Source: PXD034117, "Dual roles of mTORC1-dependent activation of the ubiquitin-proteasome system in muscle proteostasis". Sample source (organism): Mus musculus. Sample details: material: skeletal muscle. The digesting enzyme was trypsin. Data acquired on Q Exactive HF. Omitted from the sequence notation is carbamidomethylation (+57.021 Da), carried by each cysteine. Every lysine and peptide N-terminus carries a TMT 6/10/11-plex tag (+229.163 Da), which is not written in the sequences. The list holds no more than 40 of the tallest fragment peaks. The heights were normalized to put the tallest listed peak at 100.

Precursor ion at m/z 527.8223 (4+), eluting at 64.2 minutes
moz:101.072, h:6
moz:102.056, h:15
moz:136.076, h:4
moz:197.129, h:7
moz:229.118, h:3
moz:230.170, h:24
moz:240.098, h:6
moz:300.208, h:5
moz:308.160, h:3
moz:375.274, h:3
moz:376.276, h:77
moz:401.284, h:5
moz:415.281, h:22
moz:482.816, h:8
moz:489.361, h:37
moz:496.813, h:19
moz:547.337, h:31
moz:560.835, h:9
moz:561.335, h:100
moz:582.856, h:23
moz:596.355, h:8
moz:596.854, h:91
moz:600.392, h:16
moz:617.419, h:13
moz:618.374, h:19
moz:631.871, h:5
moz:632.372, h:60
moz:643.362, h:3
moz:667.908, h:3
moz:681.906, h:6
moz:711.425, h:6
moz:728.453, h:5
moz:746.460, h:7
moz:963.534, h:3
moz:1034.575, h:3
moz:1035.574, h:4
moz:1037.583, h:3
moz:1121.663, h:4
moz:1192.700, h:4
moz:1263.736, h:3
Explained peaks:
376.276	y1 +K
489.361	y2 +L
617.419	y3 +Q
746.460	y4 +E
415.281	b3++ +LKE
496.813	b4++ +Y
1121.663	b5 +E
561.335	b5++
1192.700	b6 +A
596.854	b6++
1263.736	b7 +A
632.372	b7++
681.906	b8++ +V
600.392	y3-NH3
728.453	y4-H2O
229.118	internal-VE
101.072	immonium Q
102.056	immonium E
136.076	immonium Y
230.170	tag ion
Shortlist:
1. LKEYEAAVEQLK: high
Modifications: only the fixed ones; Elemental formula: C88[13C]12H165N18[15N]3O27; Calculated monoisotopic mass: 2107.2497 Da; Precursor error: +4.9 ppm; Cleavages seen: 9 of 11; Species: Mus musculus; Measured neutral mass: 2107.260 Da; Stretches of unproven order: L1-E3